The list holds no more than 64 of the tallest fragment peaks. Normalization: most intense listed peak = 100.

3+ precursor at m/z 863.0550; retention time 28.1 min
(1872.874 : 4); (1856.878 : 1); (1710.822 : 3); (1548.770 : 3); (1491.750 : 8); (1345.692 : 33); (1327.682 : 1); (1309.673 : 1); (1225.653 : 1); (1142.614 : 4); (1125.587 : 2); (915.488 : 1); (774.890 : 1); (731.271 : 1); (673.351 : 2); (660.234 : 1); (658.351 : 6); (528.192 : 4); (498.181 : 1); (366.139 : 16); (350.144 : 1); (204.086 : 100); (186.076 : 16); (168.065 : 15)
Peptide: LN[Glycan:HexNAc4Hex3Fuc1]GSIPSEIGR
Match probability: 90%
Alternatives: none
Theoretical neutral mass: 2586.1430 Da
Precursor mass error: +0.1 ppm
Explained intensity: 95%
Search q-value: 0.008
Order not fixed by the main ion series: L1-N2, G3-I5, P6-R11
Peaks accounted for: 168.065 [oxonium HexNAc-2H2O], 186.076 [oxonium HexNAc-H2O], 204.086 [oxonium HexNAc], 366.139 [oxonium HexHexNAc], 528.192 [oxonium Hex2HexNAc], 658.351 [y6], 673.351 [Y1^2+], 774.890 [Y2^2+], 915.488 [y9], 1142.614 [Y0], 1345.692 [Y1], 1491.750 [Y1+Fuc], 1548.770 [Y2], 1710.822 [Y3], 1872.874 [Y4]

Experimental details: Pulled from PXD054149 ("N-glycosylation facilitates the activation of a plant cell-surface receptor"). Organism of origin: Arabidopsis thaliana. Sample details: material: seedlings, MIK2-HA gel band; genotype: 35S::MIK2-HA overexpression; time: 2 weeks; medium: 1/2 MS plates; extract: anti-HA immunoprecipitation, in-gel trypsin digest. Peptides were produced with trypsin as the protease. Measured on Orbitrap Fusion Lumos (HCD).